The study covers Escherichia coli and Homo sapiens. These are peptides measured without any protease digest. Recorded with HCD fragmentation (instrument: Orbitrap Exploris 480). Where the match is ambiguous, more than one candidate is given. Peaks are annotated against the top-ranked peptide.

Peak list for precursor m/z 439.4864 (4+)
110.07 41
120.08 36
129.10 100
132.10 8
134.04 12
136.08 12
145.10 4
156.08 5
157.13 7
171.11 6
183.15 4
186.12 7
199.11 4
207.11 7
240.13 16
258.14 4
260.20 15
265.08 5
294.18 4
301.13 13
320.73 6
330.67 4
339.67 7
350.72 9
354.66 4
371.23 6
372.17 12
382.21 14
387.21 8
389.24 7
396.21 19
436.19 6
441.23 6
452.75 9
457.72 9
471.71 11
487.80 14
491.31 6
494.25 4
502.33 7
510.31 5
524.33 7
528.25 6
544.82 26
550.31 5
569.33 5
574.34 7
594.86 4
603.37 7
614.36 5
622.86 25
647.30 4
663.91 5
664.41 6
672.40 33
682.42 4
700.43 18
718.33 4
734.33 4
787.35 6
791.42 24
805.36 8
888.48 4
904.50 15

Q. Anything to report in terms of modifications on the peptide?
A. No modification to report.

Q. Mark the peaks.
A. y1 +L 132.10, y2 +K 260.20, y3 +E 389.24, y4 +L 502.33, y5 +T 603.37, y6 +P 700.43, y6 2+ 350.72, b3 +AYH 372.17, b5 +FQ 647.30, b6 +A 718.33, b7 +S 805.36, b8 2+ +H 471.71, b9 2+ +L 528.25, y3-H2O 371.23, y6-H2O 682.42, b7-H2O 787.35, a2 207.11, int(PTLE) 441.23, int(PTLEK) 569.33, immonium H 110.07, immonium F 120.08, immonium Y 136.08

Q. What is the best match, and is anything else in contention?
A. AYHFQASHLPTLEKL (confident, 99%)

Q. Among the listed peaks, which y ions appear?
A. y1, y2, y3, y4, y5 and y6.

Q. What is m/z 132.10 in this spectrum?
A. The m/z 132.10 peak is y1, meaning the last residue (L), charge 1+.

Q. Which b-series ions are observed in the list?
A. b3, b5, b6, b7, b8 and b9.

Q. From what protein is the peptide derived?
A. Ubiquitin-associated and SH3 domain-containing protein B (UBASH3B, Q8TF42, Homo sapiens), residues 216 to 230.